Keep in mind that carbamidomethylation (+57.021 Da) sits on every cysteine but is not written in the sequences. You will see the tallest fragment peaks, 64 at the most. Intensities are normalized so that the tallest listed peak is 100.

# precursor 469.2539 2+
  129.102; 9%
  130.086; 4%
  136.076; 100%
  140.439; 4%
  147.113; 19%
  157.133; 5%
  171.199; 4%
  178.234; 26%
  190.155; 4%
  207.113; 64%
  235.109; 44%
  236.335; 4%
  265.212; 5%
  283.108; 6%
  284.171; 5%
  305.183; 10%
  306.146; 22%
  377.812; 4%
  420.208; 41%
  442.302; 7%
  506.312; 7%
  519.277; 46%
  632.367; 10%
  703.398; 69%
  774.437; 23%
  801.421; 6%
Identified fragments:
| m/z | ion |
|---|---|
| 129.102 | y1-H2O |
| 130.086 | y1-NH3 |
| 136.076 | Y immonium |
| 147.113 | y1 |
| 207.113 | a2 |
| 235.109 | b2 |
| 305.183 | y3 |
| 306.146 | b3 |
| 420.208 | y4 |
| 519.277 | y5 |
| 632.367 | y6 |
| 703.398 | y7 |
| 774.437 | y8 |
What it could be:
* YAAIVN(deam)GTK	confident, 99%
PTMs: deamidation on N6
Calculated monoisotopic mass: 936.4916 Da
Share of listed intensity explained: 84%
Cleavages seen: 7 of 8
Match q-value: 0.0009
Taxon: Trichoplusia ni
Measured neutral mass: 936.493 Da
Order taken from the database: G7-T8

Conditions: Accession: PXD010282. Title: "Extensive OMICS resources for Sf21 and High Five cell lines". Species in the dataset: Spodoptera frugiperda and Trichoplusia ni. Sample details: strain: High Five; material: cells; extract: tryptic peptides, high pH reversed-phase prefractionated; method: MaxQuant Andromeda peak list, HCD FTMS. Proteolysis: trypsin. Multiply charged fragments may be listed at their singly charged m/z, since the data were charge-deconvoluted.